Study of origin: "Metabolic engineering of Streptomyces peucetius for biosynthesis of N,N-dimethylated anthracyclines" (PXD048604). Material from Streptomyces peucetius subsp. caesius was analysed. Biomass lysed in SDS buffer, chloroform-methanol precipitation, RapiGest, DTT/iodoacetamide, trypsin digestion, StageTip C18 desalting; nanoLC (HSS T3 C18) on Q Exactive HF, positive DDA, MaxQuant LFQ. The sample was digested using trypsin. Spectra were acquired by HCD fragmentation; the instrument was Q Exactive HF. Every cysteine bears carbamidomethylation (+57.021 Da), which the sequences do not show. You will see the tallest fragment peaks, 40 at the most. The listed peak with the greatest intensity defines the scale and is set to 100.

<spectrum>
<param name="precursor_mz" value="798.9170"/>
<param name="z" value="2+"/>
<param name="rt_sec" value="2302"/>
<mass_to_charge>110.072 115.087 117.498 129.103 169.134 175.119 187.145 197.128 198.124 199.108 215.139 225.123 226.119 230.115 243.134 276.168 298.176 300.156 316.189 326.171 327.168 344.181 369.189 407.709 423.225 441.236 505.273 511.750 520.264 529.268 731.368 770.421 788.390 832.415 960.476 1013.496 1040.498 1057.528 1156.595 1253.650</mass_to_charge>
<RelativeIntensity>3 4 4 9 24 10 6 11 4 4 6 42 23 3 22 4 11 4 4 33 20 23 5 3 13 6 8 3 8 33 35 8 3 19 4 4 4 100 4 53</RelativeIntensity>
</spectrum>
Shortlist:
1) (+42.01)-SITPVPQTPETGTAR (0.99)
Calculated mass: 1595.8155 Da
Precursor error: +2.5 ppm
Intensity explained: 90%
Order taken from the database: S1-I2, P9-E10, T11-A14
Fragment annotation:
m/z 175.119: y1
m/z 505.273: y5
m/z 731.368: y7
m/z 832.415: y8
m/z 960.476: y9
m/z 1057.528: y10
m/z 529.268: y10²⁺
m/z 1156.595: y11
m/z 1253.650: y12
m/z 243.134: b2
m/z 344.181: b3
m/z 441.236: b4
m/z 407.709: y8-H2O²⁺
m/z 1040.498: y10-NH3
m/z 520.264: y10-H2O²⁺
m/z 225.123: b2-H2O
m/z 326.171: b3-H2O
m/z 423.225: b4-H2O
m/z 215.139: a2
m/z 316.189: a3
m/z 169.134: PV-CO internal
m/z 197.128: PV internal
m/z 198.124: PQ-CO internal
m/z 199.108: TP internal
m/z 226.119: PQ internal
m/z 230.115: QT internal
m/z 298.176: TPV internal
m/z 327.168: PQT internal